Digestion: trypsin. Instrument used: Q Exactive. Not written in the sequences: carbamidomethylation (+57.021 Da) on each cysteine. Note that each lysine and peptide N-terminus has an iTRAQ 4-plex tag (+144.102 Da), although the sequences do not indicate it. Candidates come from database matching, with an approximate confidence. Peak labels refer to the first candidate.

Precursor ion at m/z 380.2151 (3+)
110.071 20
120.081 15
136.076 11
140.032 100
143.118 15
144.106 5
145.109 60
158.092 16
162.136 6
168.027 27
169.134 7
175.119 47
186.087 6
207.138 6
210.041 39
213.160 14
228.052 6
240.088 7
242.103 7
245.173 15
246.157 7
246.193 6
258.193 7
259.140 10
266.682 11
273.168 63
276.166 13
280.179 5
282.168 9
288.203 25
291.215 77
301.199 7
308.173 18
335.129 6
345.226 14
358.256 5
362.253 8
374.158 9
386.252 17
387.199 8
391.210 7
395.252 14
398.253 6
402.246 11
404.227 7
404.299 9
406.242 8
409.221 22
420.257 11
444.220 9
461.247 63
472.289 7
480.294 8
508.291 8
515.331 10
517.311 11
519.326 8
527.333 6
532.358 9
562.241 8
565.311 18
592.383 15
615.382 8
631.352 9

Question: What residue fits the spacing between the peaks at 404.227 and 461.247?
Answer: Subtraction gives 57.020, which matches the residue mass of glycine (G) (57.021).

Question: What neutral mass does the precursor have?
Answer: In daltons, 1137.623, from (m/z − 1.00728) × 3.

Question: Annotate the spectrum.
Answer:
imm. Y	136.076
whole tag	145.109
y1-17	158.092
y1	175.119
y2-17	259.140
y2	276.166
a1	280.179
b1	308.173
y3-17	387.199
b2-18	391.210
y3	404.227
b2	409.221
y4-17	444.220
y4	461.247
a3	480.294
b3	508.291
b4	565.311
y6	631.352

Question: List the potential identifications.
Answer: YTVGLGQTR [very high, 99%]

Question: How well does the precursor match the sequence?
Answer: Calculated m/z 380.2161 implies an error of -2.6 ppm.

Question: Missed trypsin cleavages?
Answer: Zero.

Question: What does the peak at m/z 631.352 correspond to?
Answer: The peak at m/z 631.352 comes from y6, that is, the last 6 residues (GLGQTR), charge 1+.

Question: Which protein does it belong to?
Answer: Hydroxymethylglutaryl-CoA synthase, mitochondrial (Hmgcs2, P54869), residues 84 to 92.